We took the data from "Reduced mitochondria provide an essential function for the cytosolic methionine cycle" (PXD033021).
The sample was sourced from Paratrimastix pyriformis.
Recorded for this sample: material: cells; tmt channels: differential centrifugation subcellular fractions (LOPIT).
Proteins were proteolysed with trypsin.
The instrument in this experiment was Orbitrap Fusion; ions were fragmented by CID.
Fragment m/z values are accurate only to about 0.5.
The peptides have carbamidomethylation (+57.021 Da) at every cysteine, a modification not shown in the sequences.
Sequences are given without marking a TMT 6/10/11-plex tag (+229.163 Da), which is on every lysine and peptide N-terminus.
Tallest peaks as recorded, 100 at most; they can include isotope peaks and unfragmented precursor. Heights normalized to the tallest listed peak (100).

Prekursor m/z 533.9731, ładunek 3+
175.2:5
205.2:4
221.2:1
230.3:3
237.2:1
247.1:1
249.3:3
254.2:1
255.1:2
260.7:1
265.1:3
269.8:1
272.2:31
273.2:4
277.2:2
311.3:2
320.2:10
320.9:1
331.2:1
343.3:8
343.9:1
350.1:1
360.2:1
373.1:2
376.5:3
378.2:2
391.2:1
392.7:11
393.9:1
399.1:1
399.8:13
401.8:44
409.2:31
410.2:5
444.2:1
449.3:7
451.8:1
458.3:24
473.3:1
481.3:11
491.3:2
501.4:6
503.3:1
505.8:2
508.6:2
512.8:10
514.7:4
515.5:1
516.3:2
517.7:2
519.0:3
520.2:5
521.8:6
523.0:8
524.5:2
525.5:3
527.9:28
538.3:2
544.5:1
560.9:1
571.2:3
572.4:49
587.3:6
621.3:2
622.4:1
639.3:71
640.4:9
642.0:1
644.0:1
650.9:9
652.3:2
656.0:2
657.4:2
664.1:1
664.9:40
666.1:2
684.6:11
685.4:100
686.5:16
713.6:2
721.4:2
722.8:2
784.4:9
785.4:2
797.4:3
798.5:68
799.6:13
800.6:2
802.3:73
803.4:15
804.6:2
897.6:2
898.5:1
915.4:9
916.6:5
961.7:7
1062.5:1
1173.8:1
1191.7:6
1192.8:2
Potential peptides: {"TLGALLYTEHPR": "99%"}
Chemical formula: C70[13C]4H119N18[15N]O20 | Precursor mass error: -0.5 ppm | Matched intensity: 83% | Species: Paratrimastix pyriformis | Neutral mass: 1598.897 Da | Residues whose order the peaks leave open: T1-A4, T8-E9
Matched peaks:
175.2 → y(1) +R
272.2 → y(2) +P
409.2 → y(3) +H
205.2 → y(3) 2+
639.3 → y(5) +TE
320.2 → y(5) 2+
802.3 → y(6) +Y
401.8 → y(6) 2+
915.4 → y(7) +L
458.3 → y(7) 2+
514.7 → y(8) 2+ +L
572.4 → b(4)
685.4 → b(5) +L
343.3 → b(5) 2+
798.5 → b(6) +L
399.8 → b(6) 2+
481.3 → b(7) 2+ +Y
1191.7 → b(9) +TE
664.9 → b(10) 2+ +H
520.2 → y(4)-H2O
621.3 → y(5)-H2O
784.4 → y(6)-H2O
392.7 → y(6)-H2O 2+
449.3 → y(7)-H2O 2+
505.8 → y(8)-H2O 2+
523.0 → b(8)-H2O 2+
587.3 → b(9)-H2O 2+
527.9 → precursor-H2O 3+
410.2 → y(3) isotope
640.4 → y(5) isotope
686.5 → b(5) isotope
785.4 → y(6)-H2O isotope
799.6 → b(6) isotope
803.4 → y(6) isotope
1192.8 → b(9) isotope